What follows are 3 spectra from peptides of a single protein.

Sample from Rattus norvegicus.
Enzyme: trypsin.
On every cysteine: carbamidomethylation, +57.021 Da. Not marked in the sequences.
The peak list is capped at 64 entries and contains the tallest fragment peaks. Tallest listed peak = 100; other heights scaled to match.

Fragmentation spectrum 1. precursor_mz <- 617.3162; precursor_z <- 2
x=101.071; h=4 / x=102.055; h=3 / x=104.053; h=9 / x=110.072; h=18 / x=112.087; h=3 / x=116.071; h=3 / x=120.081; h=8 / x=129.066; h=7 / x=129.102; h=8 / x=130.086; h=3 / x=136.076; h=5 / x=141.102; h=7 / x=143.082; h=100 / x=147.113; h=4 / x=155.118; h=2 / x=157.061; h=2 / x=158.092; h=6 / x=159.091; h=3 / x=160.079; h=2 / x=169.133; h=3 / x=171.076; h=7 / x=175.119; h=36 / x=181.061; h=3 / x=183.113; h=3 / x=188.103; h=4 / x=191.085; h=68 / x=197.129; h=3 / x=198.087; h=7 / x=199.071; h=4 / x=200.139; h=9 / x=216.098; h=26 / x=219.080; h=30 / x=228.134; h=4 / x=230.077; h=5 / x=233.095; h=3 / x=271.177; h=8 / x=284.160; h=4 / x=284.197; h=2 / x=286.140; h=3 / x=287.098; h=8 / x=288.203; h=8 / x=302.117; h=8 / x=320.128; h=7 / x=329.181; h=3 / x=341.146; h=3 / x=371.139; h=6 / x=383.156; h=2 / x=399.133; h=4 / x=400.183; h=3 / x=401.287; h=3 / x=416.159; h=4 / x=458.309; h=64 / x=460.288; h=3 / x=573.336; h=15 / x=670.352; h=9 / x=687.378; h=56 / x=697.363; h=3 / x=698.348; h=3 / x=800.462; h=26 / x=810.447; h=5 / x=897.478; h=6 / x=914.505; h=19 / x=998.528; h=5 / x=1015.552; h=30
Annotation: 175.119 y1, 288.203 y2, 401.287 y3, 458.309 y4, 573.336 y5, 687.378 y6, 800.462 y7, 914.505 y8, 1015.552 y9, 219.080 b2, 320.128 b3, 158.092 y1-NH3, 271.177 y2-NH3, 670.352 y6-NH3, 897.478 y8-NH3, 998.528 y9-NH3, 302.117 b3-H2O, 416.159 b4-H2O, 191.085 a2, 188.103 internal TN-CO, 198.087 internal TN-H2O, 200.139 internal NI-CO, 216.098 internal TN, 228.134 internal NI, 230.077 internal ND, 233.095 internal MT, 284.197 internal GLL, 286.140 internal DGL, 287.098 internal NDG, 329.181 internal TNI, 400.183 internal INDG, 104.053 immonium M, 112.087 immonium R-NH3
Likeliest peptide: SMTNINDGLLR
Conf.: high

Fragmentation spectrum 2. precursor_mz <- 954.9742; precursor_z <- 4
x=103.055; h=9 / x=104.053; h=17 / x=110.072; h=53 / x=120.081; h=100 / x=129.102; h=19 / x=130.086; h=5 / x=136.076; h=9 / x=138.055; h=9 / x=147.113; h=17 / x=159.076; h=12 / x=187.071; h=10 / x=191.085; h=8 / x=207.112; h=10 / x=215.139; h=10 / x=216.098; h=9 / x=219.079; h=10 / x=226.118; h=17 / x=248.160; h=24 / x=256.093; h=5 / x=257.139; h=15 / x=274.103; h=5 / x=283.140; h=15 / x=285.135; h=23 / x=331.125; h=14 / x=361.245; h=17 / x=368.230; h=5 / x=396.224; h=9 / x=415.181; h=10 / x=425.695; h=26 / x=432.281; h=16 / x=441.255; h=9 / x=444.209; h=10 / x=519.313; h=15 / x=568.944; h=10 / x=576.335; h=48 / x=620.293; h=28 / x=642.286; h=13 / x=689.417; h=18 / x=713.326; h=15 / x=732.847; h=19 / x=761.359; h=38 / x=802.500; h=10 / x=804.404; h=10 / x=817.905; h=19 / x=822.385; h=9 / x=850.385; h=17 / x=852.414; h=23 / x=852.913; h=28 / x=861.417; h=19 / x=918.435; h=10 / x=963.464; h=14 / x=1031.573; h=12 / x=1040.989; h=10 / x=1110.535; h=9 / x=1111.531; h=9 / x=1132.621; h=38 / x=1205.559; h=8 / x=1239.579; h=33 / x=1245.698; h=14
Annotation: 147.113 y1, 248.160 y2, 361.245 y3, 432.281 y4, 519.313 y5, 576.335 y6, 689.417 y7, 802.500 y8, 1031.573 y10, 1132.621 y11, 1245.698 y12, 285.135 b2, 642.286 b5, 713.326 b6, 850.385 b7, 425.695 b7(2+), 963.464 b8, 1110.535 b9, 1239.579 b10, 620.293 b10(2+), 732.847 b12(2+), 761.359 b13(2+), 817.905 b14(2+), 861.417 b15(2+), 1040.989 b18(2+), 129.102 y1-H2O, 130.086 y1-NH3, 852.414 b15-H2O(2+), 257.139 a2, 822.385 a7, 159.076 internal AS, 187.071 internal DA, 191.085 internal SM-CO, 215.139 internal IT, 216.098 internal TN, 219.079 internal SM, 226.118 internal PQ, 256.093 internal DAS-H2O, 274.103 internal DAS, 283.140 internal PQG, 331.125 internal TND, 396.224 internal PQGI, 415.181 internal LDAD, 444.209 internal ITND, 104.053 immonium M, 110.072 immonium H, 120.081 immonium F, 852.913 b15-H2O(2+) isotope, 1111.531 b9 isotope
Likeliest peptide: HFEIDAHIFEPQGISMLDADASFITNDLLGSALTK
Conf.: high

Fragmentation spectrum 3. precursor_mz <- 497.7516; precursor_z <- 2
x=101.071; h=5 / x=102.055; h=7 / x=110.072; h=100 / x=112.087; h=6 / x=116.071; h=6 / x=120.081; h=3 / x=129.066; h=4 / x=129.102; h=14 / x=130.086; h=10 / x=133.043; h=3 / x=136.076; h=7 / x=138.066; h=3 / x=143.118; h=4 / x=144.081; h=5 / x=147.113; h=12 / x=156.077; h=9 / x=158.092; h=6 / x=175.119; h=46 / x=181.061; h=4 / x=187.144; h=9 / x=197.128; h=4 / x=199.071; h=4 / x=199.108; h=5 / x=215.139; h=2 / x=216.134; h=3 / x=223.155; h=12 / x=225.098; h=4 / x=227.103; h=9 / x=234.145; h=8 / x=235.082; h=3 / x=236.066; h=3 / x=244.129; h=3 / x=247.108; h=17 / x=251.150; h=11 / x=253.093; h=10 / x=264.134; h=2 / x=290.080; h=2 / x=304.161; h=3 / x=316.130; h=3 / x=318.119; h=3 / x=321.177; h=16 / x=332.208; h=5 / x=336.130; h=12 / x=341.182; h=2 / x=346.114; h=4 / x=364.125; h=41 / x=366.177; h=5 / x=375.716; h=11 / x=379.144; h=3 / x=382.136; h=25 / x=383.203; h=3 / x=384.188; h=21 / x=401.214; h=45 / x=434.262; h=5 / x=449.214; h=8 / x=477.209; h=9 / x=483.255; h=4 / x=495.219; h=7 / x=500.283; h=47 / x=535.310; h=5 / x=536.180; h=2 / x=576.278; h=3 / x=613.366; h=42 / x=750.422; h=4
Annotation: 175.119 y1, 304.161 y2, 401.214 y3, 500.283 y4, 613.366 y5, 750.422 y6, 375.716 y6(2+), 382.136 b3, 495.219 b4, 158.092 y1-NH3, 383.203 y3-H2O, 384.188 y3-NH3, 483.255 y4-NH3, 364.125 b3-H2O, 477.209 b4-H2O, 576.278 b5-H2O, 102.055 a1, 197.128 internal VP, 199.108 internal PE-CO, 223.155 internal HL-CO, 225.098 internal DH-CO, 227.103 internal PE, 251.150 internal HL, 253.093 internal DH, 366.177 internal DHL, 110.072 immonium H, 112.087 immonium R-NH3
Likeliest peptide: EDHLVPER
Conf.: high

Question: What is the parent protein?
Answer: Inter-alpha-trypsin inhibitor heavy chain H3 (Itih3, Q63416).

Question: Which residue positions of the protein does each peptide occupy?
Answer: HFEIDAHIFEPQGISMLDADASFITNDLLGSALTK (181-215), SMTNINDGLLR (358-368), EDHLVPER (378-385).

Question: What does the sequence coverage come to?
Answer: 54 of its 887 residues (6%).